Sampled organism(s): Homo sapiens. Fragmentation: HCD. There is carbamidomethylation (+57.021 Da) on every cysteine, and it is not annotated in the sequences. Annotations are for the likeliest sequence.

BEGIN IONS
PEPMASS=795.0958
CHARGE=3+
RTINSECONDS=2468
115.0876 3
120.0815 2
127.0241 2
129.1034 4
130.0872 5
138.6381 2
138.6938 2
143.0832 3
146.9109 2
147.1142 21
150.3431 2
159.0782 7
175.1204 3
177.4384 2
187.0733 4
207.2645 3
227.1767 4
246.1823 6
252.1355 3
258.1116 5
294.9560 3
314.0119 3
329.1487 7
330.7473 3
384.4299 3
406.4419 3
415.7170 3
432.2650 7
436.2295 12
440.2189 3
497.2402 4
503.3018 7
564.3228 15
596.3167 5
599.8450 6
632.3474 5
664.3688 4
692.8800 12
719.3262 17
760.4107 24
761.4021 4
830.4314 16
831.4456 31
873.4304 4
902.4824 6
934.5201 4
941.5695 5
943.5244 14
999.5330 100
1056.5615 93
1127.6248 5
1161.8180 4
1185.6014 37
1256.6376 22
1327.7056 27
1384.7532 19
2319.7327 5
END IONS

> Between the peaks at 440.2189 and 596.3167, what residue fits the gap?
The interval measures 156.0978 and matches arginine (R), residue mass 156.1011.

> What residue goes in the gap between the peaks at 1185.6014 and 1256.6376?
Peak-to-peak difference 71.0362; matches alanine (A), residue mass 71.0371.

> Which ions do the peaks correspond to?
mz,ion
147.1142,y1 +K
246.1823,y2 +V
432.2650,y3 +W
503.3018,y4 +A
632.3474,y5 +E
760.4107,y6 +Q
831.4456,y7 +A
902.4824,y8 +A
999.5330,y9 +P
1056.5615,y10 +G
1185.6014,y11 +E
1256.6376,y12 +A
187.0733,b2 +DA
440.2189,b5 +PGV
596.3167,b6 +R
830.4314,b8 +PH
415.7170,b8(2+)
943.5244,b9 +L
1127.6248,b11 +LA
564.3228,b11(2+)
599.8450,b12(2+) +A
1327.7056,b13 +E
664.3688,b13(2+)
1384.7532,b14 +G
692.8800,b14(2+)
129.1034,y1-H2O
130.0872,y1-NH3
159.0782,a2
115.0876,int AA-CO
143.0832,int AA
227.1767,int LL
258.1116,int QE
329.1487,int AQE
497.2402,int PAAQE

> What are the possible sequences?
DAPGVRPHLLAAEGPAAQEAWVK
How sure: 99%
Competing matches: none found